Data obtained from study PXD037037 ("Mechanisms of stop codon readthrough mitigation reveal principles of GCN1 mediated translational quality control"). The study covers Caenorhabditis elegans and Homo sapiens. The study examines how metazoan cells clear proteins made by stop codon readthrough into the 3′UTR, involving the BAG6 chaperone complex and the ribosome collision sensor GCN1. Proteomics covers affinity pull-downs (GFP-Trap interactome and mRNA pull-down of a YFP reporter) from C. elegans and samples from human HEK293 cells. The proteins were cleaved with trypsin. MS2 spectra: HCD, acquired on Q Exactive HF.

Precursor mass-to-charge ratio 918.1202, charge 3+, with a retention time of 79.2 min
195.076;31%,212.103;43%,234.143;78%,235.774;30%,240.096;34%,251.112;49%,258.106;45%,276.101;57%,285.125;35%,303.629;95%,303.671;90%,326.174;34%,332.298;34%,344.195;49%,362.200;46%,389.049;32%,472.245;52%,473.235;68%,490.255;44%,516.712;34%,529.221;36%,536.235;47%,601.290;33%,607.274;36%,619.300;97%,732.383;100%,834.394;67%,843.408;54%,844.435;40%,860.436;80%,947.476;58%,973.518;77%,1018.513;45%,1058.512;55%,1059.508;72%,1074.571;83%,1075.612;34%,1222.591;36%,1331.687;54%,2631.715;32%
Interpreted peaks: 234.143 y2 | 240.096 int. QE-H2O | 258.106 int. QE | 276.101 int. QM[+15.9949] | 362.200 y3 | 472.245 y4-H2O | 473.235 y4-NH3 | 490.255 y4 | 536.235 b4 | 601.290 y5-H2O | 607.274 b5 | 619.300 y5 | 732.383 y6 | 834.394 b7 | 843.408 y7-NH3 | 860.436 y7 | 947.476 b8 | 973.518 y8 | 1018.513 b9 | 1058.512 b18-H2O++ | 1074.571 y9
Putative peptide: YAK[+58.0055]DALNLAQM[+15.9949]QEQTLQLEQQSK
Conf.: 70%
Could also be: something else (confidence 30%)
Precursor neutral mass: 2751.339 Da